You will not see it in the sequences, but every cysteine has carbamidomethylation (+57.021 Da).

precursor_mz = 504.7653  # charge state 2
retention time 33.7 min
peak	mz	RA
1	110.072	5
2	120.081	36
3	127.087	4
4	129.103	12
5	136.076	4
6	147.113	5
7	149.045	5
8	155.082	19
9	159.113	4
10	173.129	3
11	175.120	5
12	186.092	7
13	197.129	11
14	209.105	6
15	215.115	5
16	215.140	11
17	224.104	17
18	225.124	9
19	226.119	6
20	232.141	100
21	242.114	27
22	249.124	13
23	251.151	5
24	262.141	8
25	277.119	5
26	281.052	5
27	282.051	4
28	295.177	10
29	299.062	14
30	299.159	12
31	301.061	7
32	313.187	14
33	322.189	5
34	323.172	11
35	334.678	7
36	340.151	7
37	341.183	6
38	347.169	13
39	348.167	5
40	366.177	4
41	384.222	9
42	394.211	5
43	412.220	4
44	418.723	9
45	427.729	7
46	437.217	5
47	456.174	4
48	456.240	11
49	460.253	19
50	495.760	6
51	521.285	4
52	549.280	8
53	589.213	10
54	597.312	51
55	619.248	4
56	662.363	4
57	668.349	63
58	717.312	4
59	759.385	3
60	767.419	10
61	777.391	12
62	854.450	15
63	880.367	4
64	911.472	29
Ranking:
1. PGSVAHLDGR (prob. 99%)
Molecular formula: C42H69N15O14
Precursor mass error: +1.2 ppm
Explained intensity: 71%
Backbone bonds with an ion: 9 of 9
Organism: Homo sapiens
Measured neutral mass: 1007.516 Da
Stretches of unproven order: none
Interpreted peaks: 175.120 = y1 +R, 232.141 = y2 +G, 347.169 = y3 +D, 460.253 = y4 +L, 597.312 = y5 +H, 299.159 = y5(2+), 668.349 = y6 +A, 334.678 = y6(2+), 767.419 = y7 +V, 854.450 = y8 +S, 427.729 = y8(2+), 911.472 = y9 +G, 456.240 = y9(2+), 155.082 = b2 +PG, 242.114 = b3 +S, 341.183 = b4 +V, 412.220 = b5 +A, 549.280 = b6 +H, 662.363 = b7 +L, 777.391 = b8 +D, 215.115 = y2-NH3, 418.723 = y8-H2O(2+), 224.104 = b3-H2O, 323.172 = b4-H2O, 394.211 = b5-H2O, 759.385 = b8-H2O, 127.087 = a2, 313.187 = a4, 384.222 = a5, 521.285 = a6, 495.760 = prec-H2O(2+), 209.105 = AH internal, 251.151 = HL internal, 322.189 = AHL internal, 366.177 = HLD internal, 437.217 = AHLD internal, 110.072 = immonium H

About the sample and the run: Taxonomy: Homo sapiens. Acquired with HCD fragmentation.